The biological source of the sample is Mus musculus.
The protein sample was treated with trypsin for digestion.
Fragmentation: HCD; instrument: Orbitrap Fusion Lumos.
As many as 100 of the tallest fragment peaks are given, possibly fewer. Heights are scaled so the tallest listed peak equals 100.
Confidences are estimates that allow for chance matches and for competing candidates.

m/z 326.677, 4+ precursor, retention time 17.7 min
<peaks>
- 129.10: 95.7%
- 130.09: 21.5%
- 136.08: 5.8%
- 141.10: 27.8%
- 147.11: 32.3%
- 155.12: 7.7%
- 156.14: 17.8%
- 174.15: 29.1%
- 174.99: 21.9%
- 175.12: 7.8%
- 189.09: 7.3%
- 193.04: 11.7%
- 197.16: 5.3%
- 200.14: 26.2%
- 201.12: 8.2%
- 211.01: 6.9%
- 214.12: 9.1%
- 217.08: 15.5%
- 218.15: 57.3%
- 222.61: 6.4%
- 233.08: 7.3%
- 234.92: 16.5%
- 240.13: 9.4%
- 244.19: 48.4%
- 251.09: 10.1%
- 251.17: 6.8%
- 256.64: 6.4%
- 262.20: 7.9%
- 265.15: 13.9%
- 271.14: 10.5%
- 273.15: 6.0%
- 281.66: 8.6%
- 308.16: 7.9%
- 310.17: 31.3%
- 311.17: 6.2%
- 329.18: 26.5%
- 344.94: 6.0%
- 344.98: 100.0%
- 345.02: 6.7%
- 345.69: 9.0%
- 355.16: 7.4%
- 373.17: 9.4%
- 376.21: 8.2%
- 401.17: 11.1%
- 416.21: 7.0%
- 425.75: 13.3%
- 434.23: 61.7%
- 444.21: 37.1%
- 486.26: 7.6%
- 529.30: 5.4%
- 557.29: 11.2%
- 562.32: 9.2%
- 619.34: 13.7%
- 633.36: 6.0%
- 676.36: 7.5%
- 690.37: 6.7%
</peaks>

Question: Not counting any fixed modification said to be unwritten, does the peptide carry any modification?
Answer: Yes, the following: a diglycine remnant of ubiquitin on K7.

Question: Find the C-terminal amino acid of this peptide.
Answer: Residue: lysine (K).

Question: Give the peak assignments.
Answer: y1 147.11, y2 218.15, y4 434.23, y5 676.36, b2 200.14, b3 329.18, b4 444.21, b4²⁺ 222.61, b5 557.29, y1-H2O 129.10, y1-NH3 130.09, y2-NH3 201.12, y4-H2O 416.21, b3-H2O 311.17, a5 529.30, internal KED-H2O 355.16, internal KED 373.17, internal KEDL 486.26

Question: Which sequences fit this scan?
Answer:
1. AKEDLAK(gg)SEAK: 98%

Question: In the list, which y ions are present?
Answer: y1, y2, y4 and y5.

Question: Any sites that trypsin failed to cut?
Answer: Count: 1. Location: after K2.

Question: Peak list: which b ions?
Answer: b2, b3, b4 and b5.